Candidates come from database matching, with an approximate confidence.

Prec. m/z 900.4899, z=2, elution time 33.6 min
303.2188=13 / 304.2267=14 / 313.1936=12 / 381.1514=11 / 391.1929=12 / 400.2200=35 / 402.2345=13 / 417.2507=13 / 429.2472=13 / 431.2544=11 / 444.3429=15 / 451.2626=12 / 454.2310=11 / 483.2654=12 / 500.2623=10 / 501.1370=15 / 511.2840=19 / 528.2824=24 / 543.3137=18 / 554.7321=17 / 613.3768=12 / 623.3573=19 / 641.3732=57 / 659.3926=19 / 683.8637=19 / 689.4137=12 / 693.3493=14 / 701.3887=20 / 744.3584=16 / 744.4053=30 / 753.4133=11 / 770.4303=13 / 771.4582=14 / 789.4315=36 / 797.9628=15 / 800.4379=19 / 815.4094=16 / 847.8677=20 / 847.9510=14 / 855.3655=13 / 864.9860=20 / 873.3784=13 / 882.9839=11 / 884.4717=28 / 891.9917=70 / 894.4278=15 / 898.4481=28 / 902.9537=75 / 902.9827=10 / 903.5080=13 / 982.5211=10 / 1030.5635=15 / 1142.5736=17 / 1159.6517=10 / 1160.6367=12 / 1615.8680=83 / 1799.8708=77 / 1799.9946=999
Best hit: ALQSQIQELTEQQKR, secure
Modifications: none
Formula: C75H130N24O27
Calculated monoisotopic mass: 1798.9537 Da
Mass error: +6.4 ppm
Matched intensity: 65%
Bond coverage: 8 of 14
Order not shown by the fragments: Q7-L9, T10-Q13, K14-R15
Fragment matches: 303.22 y2 | 789.43 y6 | 744.41 y12^2+ | 1615.87 y13 | 864.99 y14^2+ | 313.19 b3 | 400.22 b4 | 528.28 b5 | 641.37 b6 | 1142.57 y9-NH3 | 623.36 b6-H2O | 613.38 a6 | 891.99 precursor-NH3^2+ | 1799.99 precursor

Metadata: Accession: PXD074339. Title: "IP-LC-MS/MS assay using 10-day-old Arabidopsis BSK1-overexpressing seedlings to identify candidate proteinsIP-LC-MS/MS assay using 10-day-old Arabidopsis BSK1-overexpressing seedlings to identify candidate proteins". The sample was obtained from Arabidopsis thaliana. The study seeks proteins that interact with the kinase BSK1 in Arabidopsis. Experimental condition: material: seedlings; time: 10 days; extract: anti-GFP immunoprecipitation. The digestion used trypsin. Recorded with CID fragmentation (instrument: timsTOF Pro).